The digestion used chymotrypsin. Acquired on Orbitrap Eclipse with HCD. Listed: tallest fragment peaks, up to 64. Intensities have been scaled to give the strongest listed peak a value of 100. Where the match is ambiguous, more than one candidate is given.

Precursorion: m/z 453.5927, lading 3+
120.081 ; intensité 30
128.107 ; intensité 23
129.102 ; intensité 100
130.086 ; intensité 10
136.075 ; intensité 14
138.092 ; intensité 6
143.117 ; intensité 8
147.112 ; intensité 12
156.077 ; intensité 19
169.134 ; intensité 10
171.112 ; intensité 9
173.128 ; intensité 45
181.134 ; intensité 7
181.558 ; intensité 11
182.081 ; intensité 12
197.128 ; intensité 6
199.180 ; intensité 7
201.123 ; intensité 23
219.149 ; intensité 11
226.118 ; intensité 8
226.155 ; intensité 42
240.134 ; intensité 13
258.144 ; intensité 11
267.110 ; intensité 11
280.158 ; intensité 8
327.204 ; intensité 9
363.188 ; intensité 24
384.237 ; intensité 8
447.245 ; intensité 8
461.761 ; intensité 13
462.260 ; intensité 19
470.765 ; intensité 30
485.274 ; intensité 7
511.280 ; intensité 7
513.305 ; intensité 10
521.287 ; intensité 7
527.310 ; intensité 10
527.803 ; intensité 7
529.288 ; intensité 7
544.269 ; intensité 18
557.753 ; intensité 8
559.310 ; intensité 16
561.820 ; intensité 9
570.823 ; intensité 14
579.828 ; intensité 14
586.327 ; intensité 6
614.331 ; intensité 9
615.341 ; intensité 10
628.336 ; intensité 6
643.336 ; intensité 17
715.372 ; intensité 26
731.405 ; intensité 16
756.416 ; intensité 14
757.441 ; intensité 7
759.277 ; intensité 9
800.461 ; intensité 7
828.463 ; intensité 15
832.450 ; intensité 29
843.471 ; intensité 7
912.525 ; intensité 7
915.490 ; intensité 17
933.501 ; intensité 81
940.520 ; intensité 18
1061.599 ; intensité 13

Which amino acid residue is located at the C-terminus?
Residue: serine (S).

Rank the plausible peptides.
{"VTPKTTGARVELS": "99%"}

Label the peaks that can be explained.
933.501  y9
173.128  a2
832.450  y8
201.123  b2
915.490  y9-H2O
731.405  y7
579.828  y11^2+
570.823  b11^2+
1061.599  y10
561.820  b11-H2O^2+
327.204  TPK internal
447.245  y4
384.237  GARV internal
485.274  PKTTG internal
912.525  b9